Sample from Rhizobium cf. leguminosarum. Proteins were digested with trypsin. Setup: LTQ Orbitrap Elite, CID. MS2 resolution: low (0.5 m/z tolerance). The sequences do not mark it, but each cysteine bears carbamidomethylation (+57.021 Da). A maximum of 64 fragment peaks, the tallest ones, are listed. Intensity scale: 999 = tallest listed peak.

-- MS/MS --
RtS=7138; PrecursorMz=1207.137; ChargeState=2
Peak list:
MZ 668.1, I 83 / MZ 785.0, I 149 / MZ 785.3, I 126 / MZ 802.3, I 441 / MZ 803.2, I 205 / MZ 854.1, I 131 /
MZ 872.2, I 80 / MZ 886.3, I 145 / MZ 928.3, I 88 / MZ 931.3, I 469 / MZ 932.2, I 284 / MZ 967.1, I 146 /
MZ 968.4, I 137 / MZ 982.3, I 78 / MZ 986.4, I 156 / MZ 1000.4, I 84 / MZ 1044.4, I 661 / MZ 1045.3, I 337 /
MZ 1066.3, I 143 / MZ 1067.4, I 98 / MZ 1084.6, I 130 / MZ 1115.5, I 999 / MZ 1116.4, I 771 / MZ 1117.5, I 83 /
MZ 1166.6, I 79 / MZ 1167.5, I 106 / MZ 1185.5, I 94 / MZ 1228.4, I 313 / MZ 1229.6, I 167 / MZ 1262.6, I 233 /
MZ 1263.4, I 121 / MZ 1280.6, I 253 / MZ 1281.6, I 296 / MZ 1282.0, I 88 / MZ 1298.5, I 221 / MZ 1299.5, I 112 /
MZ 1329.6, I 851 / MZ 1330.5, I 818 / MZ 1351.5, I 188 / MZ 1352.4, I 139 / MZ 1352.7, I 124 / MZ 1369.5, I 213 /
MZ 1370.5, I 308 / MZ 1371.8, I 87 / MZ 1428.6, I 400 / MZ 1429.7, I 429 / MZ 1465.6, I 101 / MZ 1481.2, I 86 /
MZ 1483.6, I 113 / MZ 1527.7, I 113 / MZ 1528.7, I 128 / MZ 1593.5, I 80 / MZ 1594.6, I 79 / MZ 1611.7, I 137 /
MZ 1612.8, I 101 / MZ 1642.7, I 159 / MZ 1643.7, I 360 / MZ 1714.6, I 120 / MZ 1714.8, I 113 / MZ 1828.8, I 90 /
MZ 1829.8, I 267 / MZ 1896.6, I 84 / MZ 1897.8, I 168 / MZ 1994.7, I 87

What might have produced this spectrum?
SVIDGLDADVVTLALEGDIDAIAK
Assignment confidence: firm, 99%
Alternatives: nothing close

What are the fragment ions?
802.3 = y8 | 931.3 = y9 | 1044.4 = y10 | 1115.5 = y11 | 1228.4 = y12 | 1329.6 = y13 | 1428.6 = y14 | 1527.7 = y15 | 1642.7 = y16 | 1828.8 = y18 | 886.3 = b9 | 1185.5 = b12 | 1298.5 = b13 | 1369.5 = b14 | 1611.7 = b16 | 785.3 = y8-17 | 1066.3 = b11-18 | 1167.5 = b12-18 | 1280.6 = b13-18 | 1351.5 = b14-18 | 803.2 = y8 13C | 932.2 = y9 13C | 1045.3 = y10 13C | 1067.4 = b11-18 13C | 1116.4 = y11 13C | 1229.6 = y12 13C | 1299.5 = b13 13C | 1330.5 = y13 13C | 1352.4 = b14-18 13C | 1429.7 = y14 13C | 1528.7 = y15 13C | 1612.8 = b16 13C

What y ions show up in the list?
y8, y9, y10, y11, y12, y13, y14, y15, y16 and y18.

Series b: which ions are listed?
b9, b12, b13, b14 and b16.